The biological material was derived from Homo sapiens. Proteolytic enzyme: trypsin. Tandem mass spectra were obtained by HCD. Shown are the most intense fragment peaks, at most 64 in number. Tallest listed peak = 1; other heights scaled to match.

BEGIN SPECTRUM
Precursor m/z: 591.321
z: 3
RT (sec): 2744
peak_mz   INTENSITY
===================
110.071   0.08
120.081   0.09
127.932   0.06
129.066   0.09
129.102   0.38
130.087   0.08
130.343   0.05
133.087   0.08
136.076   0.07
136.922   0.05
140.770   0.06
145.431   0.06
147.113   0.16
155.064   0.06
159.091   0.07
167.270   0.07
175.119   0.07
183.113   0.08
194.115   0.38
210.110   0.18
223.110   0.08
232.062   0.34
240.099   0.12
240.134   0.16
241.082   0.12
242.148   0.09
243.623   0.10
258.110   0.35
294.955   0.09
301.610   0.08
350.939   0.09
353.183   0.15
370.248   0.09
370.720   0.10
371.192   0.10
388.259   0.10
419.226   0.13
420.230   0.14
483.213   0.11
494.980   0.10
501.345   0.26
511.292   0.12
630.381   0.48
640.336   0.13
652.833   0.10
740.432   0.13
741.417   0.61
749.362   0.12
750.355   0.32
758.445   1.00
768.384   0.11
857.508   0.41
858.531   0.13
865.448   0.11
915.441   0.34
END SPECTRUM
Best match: EKGTLEQEVQELQLK - fairly high
Mods: none
Theoretical neutral mass: 1770.9363 Da
Matched intensity: 59%
Backbone bonds with an ion: 6 of 14
Protein: A-kinase anchor protein 9 (AKAP9, Q99996)
Species: Homo sapiens
Observed mass: 1770.941 Da
Peak annotations:
129.102 → y1-H2O
130.087 → y1-NH3
147.113 → y1
240.099 → int EQ-H2O
240.134 → b2-H2O
242.148 → int LQ
258.110 → int EQ
353.183 → int LEQ-H2O
370.248 → y3-H2O
370.720 → y6-H2O++
371.192 → int LEQ
388.259 → y3
501.345 → y4
511.292 → b5-H2O
630.381 → y5
640.336 → b6-H2O
740.432 → y6-H2O
741.417 → y6-NH3
758.445 → y6
768.384 → b7-H2O
857.508 → y7
915.441 → b8